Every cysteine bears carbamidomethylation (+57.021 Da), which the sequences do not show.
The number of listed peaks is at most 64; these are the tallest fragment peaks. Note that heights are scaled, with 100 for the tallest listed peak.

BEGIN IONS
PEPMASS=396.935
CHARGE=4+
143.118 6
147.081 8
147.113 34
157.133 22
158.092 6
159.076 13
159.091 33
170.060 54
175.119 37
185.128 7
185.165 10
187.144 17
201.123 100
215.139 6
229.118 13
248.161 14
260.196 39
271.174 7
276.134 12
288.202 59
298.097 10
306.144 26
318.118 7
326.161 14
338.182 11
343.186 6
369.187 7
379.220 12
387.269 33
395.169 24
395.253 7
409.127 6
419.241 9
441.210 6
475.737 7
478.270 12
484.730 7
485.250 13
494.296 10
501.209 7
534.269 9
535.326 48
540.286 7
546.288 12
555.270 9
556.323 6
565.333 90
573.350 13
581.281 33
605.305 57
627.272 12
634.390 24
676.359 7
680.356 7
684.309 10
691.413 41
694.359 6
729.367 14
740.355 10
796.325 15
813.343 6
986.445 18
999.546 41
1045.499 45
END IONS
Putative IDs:
- HCELCRPFFYR	fairly confident
PTMs: only the fixed ones
Molecular formula: C71H101N21O17S2
Calculated mass: 1583.7126 Da
Explained intensity: 11%
Backbone bonds with an ion: 6 of 10
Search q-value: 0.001
Taxon: Homo sapiens
Labelled peaks: y1-NH3 at 158.09; y1 at 175.12; b2 at 298.10; y2 at 338.18; b3-H2O at 409.13; y3 at 485.25; y5 at 729.37; y7 at 1045.50

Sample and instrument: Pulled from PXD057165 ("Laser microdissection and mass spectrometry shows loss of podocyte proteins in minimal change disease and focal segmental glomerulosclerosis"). The origin of the sample is Homo sapiens. Recorded for this sample: material: kidney glomeruli (laser-microdissected, FFPE biopsy); clinical group: membranous nephropathy. Peptides were generated by digestion with trypsin. Instrument for these spectra: Q Exactive.